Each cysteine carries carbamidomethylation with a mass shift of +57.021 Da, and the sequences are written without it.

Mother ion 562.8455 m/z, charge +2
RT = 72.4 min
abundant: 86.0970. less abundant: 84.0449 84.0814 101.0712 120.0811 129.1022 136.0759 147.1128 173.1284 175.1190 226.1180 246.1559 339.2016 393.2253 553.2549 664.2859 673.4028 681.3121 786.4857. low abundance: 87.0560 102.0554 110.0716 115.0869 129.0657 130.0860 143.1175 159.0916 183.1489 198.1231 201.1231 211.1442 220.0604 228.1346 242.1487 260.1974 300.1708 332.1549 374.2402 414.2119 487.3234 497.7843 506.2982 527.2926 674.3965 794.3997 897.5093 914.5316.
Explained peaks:
86.0970	immonium L/I
84.0814	immonium K-NH3
129.1022	y1-H2O
147.1128	y1
84.0449	immonium Q-NH3
786.4857	y6
101.0712	immonium Q
673.4028	y5
339.2016	b3
159.0916	immonium W
130.0860	y1-NH3
374.2402	y3
487.3234	y4
506.2982	y8^2
260.1974	y2
183.1489	a2
211.1442	b2
414.2119	int WLN
87.0560	immonium N
497.7843	y8-NH3^2
897.5093	y7-NH3
Candidates: {"IPQIWLNIK": 0.99}
Formula: C55H89N13O12; Theoretical neutral mass: 1123.6754 Da; Mass error: +1.0 ppm; Backbone bonds with an ion: 8 of 8; Neutral mass: 1123.676 Da

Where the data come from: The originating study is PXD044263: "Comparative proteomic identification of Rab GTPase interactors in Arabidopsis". The analysed material came from Arabidopsis thaliana. Cleaved with trypsin. Acquired on Q Exactive.